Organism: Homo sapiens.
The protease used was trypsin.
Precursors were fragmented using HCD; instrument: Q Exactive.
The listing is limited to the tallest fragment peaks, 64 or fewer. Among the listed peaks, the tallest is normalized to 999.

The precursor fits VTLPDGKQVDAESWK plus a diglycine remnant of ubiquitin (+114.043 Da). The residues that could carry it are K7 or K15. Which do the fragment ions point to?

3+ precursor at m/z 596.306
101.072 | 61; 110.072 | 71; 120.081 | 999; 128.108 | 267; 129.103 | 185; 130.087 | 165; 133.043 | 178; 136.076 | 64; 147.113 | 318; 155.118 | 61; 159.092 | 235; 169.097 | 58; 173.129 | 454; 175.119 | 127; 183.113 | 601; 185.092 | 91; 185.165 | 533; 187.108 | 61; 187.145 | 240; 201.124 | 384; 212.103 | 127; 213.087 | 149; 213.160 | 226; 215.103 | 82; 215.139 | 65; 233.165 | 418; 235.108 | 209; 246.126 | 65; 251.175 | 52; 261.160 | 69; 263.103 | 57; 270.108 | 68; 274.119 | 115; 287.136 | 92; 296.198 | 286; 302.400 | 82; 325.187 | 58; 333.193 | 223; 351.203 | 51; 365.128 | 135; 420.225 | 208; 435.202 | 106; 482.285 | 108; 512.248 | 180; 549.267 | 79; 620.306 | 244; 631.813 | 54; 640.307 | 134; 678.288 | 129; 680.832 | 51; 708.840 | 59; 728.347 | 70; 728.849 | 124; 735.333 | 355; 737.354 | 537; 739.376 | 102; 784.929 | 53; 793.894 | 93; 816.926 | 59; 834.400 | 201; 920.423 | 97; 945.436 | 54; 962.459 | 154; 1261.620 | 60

The modification is on K7: VTLPDGK[+114.0429]QVDAESWK. A fit to y1 at 147.113, y5 at 620.306 and y6 at 735.333 is obtained with K7 and not with K15.

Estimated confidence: almost certain
Peak labels:
147.113 → y1
333.193 → y2
420.225 → y3
549.267 → y4
620.306 → y5
735.333 → y6
834.400 → y7
962.459 → y8
1261.620 → y10
737.354 → y12^2
793.894 → y13^2
201.124 → b2
129.103 → y1-H2O
130.087 → y1-NH3
945.436 → y8-NH3
728.347 → y12-H2O^2
183.113 → b2-H2O
296.198 → b3-H2O
173.129 → a2
185.092 → internal-PD-CO
187.108 → internal-VD-CO
187.145 → internal-TL-CO
213.087 → internal-PD
215.103 → internal-VD
215.139 → internal-TL
246.126 → internal-SW-CO
270.108 → internal-PDG
274.119 → internal-SW
512.248 → internal-PDGK[+114.0429]
640.307 → internal-PDGK[+114.0429]Q
739.376 → internal-PDGK[+114.0429]QV
101.072 → immonium Q
159.092 → immonium W
728.849 → y12-H2O^2 M+1